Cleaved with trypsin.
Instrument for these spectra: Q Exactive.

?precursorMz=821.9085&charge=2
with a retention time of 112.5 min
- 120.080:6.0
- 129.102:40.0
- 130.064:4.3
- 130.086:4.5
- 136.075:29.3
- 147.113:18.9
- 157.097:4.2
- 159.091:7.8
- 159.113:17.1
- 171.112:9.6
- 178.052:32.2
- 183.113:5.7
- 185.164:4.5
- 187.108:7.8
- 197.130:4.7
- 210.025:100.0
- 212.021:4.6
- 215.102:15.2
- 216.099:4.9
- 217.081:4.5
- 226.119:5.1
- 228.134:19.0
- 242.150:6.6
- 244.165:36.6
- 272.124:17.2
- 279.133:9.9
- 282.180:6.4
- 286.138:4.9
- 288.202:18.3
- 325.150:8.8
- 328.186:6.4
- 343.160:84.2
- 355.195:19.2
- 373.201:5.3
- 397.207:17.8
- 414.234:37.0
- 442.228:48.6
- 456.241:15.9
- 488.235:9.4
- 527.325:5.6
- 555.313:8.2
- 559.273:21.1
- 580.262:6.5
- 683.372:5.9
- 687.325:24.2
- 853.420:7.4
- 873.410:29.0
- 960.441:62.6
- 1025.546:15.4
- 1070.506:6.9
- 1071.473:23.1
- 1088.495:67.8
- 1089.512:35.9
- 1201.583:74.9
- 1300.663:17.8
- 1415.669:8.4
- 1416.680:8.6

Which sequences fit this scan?
AGVDVIQSWQADEPK
Reliability: high, 99%

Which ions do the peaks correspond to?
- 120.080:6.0 ?
- 129.102:40.0 y(1)-H2O
- 130.064:4.3 ?
- 130.086:4.5 y(1)-NH3
- 136.075:29.3 ?
- 147.113:18.9 y(1)
- 157.097:4.2 int(GV)
- 159.091:7.8 imm(W)
- 159.113:17.1 ?
- 171.112:9.6 ?
- 178.052:32.2 ?
- 183.113:5.7 ?
- 185.164:4.5 ?
- 187.108:7.8 int(VD-CO)
- 197.130:4.7 ?
- 210.025:100.0 ?
- 212.021:4.6 ?
- 215.102:15.2 int(VD)
- 216.099:4.9 int(QS)
- 217.081:4.5 ?
- 226.119:5.1 ?
- 228.134:19.0 b(3)
- 242.150:6.6 int(IQ)
- 244.165:36.6 y(2)
- 272.124:17.2 int(GVD)
- 279.133:9.9 ?
- 282.180:6.4 ?
- 286.138:4.9 ?
- 288.202:18.3 ?
- 325.150:8.8 b(4)-H2O
- 328.186:6.4 int(DVI)
- 343.160:84.2 b(4)
- 355.195:19.2 y(3)-H2O
- 373.201:5.3 ?
- 397.207:17.8 ?
- 414.234:37.0 a(5)
- 442.228:48.6 b(5)
- 456.241:15.9 int(DVIQ)
- 488.235:9.4 y(4)
- 527.325:5.6 ?
- 555.313:8.2 b(6)
- 559.273:21.1 y(5)
- 580.262:6.5 ?
- 683.372:5.9 b(7)
- 687.325:24.2 y(6)
- 853.420:7.4 ?
- 873.410:29.0 y(7)
- 960.441:62.6 y(8)
- 1025.546:15.4 ?
- 1070.506:6.9 ?
- 1071.473:23.1 y(9)-NH3
- 1088.495:67.8 y(9)
- 1089.512:35.9 ?
- 1201.583:74.9 y(10)
- 1300.663:17.8 y(11)
- 1415.669:8.4 y(12)
- 1416.680:8.6 y(12) isotope

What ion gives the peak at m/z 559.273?
m/z 559.273, ion y(5), the last 5 residues (ADEPK), charge 1+.

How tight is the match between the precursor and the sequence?
m/z (calc) = 821.9072; error = +1.6 ppm.